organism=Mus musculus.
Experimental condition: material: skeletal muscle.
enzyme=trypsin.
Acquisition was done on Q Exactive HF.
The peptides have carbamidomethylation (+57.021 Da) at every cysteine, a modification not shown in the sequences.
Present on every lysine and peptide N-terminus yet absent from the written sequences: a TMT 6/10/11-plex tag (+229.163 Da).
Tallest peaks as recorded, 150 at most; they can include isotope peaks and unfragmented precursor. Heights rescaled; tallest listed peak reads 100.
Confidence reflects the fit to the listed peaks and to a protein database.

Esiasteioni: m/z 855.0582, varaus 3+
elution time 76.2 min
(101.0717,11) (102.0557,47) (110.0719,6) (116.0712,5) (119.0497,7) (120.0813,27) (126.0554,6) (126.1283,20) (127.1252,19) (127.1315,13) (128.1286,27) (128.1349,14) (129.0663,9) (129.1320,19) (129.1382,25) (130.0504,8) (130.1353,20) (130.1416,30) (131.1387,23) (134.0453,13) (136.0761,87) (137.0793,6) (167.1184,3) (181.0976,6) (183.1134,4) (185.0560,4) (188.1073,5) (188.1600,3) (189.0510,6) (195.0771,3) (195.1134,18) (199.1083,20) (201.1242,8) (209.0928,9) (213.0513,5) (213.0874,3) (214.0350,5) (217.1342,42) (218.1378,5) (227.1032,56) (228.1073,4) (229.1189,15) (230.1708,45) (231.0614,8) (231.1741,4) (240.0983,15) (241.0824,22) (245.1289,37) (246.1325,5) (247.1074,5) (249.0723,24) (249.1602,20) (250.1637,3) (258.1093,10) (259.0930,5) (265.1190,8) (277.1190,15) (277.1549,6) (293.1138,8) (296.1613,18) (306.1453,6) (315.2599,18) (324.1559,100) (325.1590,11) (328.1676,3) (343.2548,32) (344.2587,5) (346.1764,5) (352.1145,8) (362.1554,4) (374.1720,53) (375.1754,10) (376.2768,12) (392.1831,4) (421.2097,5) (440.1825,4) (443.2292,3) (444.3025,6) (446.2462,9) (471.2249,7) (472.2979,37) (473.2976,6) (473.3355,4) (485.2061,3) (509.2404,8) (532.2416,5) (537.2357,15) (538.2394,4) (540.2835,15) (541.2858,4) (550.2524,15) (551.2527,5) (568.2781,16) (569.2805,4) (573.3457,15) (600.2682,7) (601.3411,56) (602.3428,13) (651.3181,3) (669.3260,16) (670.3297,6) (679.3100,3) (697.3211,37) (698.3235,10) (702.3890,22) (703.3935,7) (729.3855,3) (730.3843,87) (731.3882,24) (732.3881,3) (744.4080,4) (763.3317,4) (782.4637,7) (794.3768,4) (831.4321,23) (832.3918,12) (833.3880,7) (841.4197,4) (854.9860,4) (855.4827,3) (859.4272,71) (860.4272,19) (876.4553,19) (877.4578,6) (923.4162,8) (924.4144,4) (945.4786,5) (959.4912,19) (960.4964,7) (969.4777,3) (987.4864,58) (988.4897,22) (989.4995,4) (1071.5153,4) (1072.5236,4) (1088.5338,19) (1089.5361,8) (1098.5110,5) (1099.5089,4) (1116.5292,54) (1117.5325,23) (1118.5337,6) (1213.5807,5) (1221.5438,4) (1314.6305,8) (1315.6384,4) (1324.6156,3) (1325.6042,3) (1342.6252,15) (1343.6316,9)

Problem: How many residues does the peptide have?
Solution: Residues: 19.

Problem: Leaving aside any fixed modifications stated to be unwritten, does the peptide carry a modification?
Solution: Modifications to report: none.

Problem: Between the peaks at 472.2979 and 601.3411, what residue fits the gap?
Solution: A residue mass of 129.0426, that of glutamate (E), matches the observed gap of 129.0432.

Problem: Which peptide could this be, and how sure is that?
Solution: IEEEEQEPEPPEPFEYIDD 0.99

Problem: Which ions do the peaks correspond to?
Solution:
ion	m/z
immonium Q	101.0717
immonium E	102.0557
immonium F	120.0813
reporter	126.1283
reporter	127.1252
reporter	127.1315
reporter	128.1286
reporter	128.1349
reporter	129.1320
reporter	129.1382
reporter	130.1353
reporter	130.1416
reporter	131.1387
y1	134.0453
immonium Y	136.0761
immonium Y 13C	137.0793
intact tag	230.1708
y2-H2O	231.0614
intact tag 13C	231.1741
y2	249.0723
internal PEP-H2O	306.1453
a1	315.2599
internal PEP	324.1559
internal PEP 13C	325.1590
b1	343.2548
b1 13C	344.2587
y3	362.1554
internal EPF	374.1720
internal EPF 13C	375.1754
internal YID	392.1831
internal PEPP	421.2097
internal FEY	440.1825
a2	444.3025
internal PEPF	471.2249
b2	472.2979
b2 13C	473.2976
internal PFEY	537.2357
internal PFEY 13C	538.2394
internal PEPPE	550.2524
internal PEPPE 13C	551.2527
internal PPEPF	568.2781
internal PPEPF 13C	569.2805
a3	573.3457
internal PEPFE	600.2682
b3	601.3411
b3 13C	602.3428
internal PPEPFE	697.3211
internal PPEPFE 13C	698.3235
a4	702.3890
a4 13C	703.3935
b4	730.3843
b4 13C	731.3882
b4 13C2	732.3881
internal PEPFEY	763.3317
a5	831.4321
b5-H2O	841.4197
b5	859.4272
b5 13C	860.4272
a6	959.4912
a6 13C	960.4964
b6-H2O	969.4777
b6	987.4864
b6 13C	988.4897
b6 13C2	989.4995
a7	1088.5338
a7 13C	1089.5361
b7-H2O	1098.5110
b7-H2O 13C	1099.5089
b7	1116.5292
b7 13C	1117.5325
b7 13C2	1118.5337
b8	1213.5807
y10	1221.5438
a9	1314.6305
a9 13C	1315.6384
b9-H2O	1324.6156
b9-NH3	1325.6042
b9	1342.6252
b9 13C	1343.6316

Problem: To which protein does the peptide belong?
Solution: 26S proteasome non-ATPase regulatory subunit 1 (Psmd1, Q3TXS7), residues 935 to 953 (shared; other genes: 1).

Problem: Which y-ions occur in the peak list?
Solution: y1, y2, y3 and y10.

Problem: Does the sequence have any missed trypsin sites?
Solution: Missed cleavages: none.